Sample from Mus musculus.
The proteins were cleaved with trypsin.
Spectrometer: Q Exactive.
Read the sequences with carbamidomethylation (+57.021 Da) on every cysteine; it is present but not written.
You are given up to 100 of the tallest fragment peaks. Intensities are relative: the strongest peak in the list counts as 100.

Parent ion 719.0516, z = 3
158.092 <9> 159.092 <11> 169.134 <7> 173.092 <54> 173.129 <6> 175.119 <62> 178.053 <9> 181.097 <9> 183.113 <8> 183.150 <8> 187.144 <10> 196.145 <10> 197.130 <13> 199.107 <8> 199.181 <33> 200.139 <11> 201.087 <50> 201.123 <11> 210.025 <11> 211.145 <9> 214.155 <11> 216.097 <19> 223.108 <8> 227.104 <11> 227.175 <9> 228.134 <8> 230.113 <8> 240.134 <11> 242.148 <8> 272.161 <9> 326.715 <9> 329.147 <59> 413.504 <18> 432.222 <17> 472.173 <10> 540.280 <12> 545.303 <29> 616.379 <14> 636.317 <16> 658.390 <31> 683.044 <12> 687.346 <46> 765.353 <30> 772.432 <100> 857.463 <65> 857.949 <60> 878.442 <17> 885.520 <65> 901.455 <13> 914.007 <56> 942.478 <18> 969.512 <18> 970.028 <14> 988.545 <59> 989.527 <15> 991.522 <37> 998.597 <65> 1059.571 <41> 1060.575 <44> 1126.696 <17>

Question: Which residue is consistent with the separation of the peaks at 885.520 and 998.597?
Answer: Difference 113.077, in line with leucine or isoleucine (L/I) (residue mass 113.084).

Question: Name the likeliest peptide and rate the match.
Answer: {"AEQLSQENEKLINLLQER": "99%"}

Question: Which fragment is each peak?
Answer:
158.09: y1-NH3
173.09: a2
173.13: internal-LS-CO
175.12: y1
183.11: internal-LS-H2O
199.18: internal-LI-CO
200.14: internal-IN-CO
201.09: b2
201.12: internal-LS
214.16: internal-QL-CO
216.10: internal-SQ
227.18: internal-LI
228.13: internal-IN
242.15: internal-QL
329.15: b3
432.22: y3
545.30: y4
658.39: y5
772.43: y6
857.46: y14++
885.52: y7
914.01: y15++
969.51: y16-NH3++
998.60: y8
1126.70: y9

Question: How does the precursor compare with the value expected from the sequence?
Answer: Taking 719.0500 as the calculated m/z, the error equals +2.3 ppm.

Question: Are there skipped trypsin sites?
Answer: After K10; 1 in total.

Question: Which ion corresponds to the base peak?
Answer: m/z 772.432 is labelled y6, which refers to the last 6 residues (NLLQER), charge 1+.